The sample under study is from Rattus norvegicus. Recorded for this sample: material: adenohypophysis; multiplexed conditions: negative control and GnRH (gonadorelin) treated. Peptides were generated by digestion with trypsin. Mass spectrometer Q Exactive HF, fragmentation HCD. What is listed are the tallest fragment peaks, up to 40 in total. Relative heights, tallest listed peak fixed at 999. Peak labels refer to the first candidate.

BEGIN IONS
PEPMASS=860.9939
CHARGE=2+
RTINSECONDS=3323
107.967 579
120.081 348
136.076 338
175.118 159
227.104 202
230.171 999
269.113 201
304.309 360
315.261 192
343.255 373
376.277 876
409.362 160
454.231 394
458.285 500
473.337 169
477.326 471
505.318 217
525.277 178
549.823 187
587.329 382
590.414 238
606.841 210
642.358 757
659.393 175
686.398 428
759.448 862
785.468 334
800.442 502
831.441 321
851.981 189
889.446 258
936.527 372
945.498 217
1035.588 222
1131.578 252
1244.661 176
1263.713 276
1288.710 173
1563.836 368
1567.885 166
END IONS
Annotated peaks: y1 = 376.277; y2 = 477.326; y3 = 590.414; y5 = 936.527; y6 = 1035.588; y8 = 1263.713; b1 = 343.255; b2 = 458.285; b3 = 587.329; b4 = 686.398; b5 = 785.468; b6 = 945.498; b7 = 1131.578; b8 = 1244.661; a1 = 315.261; prec-18(2+) = 851.981; whole tag = 230.171
Possible identities:
* (+229.16)-LDEVVC(+57.02)WLTK(+229.16): 0.99
PTMs: a TMT 6/10/11-plex tag on the N-terminus, carbamidomethylation on C6 and a TMT 6/10/11-plex tag on K10 | Molecular formula: C73[13C]8H131N15[15N]2O21S | Calculated monoisotopic mass: 1719.9635 Da | Precursor mass error: +5.6 ppm | Intensity explained: 47%